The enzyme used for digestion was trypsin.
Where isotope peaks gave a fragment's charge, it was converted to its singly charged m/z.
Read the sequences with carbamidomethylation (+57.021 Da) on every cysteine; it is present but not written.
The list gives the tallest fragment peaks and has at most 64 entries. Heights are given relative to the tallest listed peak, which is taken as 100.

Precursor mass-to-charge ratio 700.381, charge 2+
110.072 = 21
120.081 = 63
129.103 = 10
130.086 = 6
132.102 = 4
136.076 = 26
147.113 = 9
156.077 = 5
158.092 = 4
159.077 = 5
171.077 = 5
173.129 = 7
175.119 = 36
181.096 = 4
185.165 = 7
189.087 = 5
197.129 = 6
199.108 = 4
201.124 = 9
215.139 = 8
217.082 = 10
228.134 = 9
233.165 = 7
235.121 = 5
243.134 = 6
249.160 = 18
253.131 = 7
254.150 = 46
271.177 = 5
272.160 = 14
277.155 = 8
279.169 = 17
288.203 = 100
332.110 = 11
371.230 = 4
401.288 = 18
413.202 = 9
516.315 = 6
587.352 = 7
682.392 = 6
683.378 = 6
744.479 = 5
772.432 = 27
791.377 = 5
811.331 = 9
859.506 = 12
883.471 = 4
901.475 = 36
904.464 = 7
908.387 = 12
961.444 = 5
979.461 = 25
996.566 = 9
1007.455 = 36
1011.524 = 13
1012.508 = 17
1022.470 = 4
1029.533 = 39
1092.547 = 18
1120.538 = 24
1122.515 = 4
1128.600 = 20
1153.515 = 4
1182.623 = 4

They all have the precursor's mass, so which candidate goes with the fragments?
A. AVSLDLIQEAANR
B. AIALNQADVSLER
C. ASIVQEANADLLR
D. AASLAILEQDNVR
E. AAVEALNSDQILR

C.

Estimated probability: 99%
Fragment assignments: 158.092 y1-17, 159.077 b2, 173.129 internal SI-28, 175.119 y1, 201.124 internal SI, 228.134 internal VQ, 254.150 b3-18, 271.177 y2-17, 272.160 b3, 288.203 y2, 371.230 b4, 401.288 y3, 516.315 y4, 587.352 y5, 683.378 y6-18, 772.432 y7, 883.471 y8-18, 901.475 y8, 1011.524 y9-18, 1012.508 y9-17, 1029.533 y9, 1128.600 y10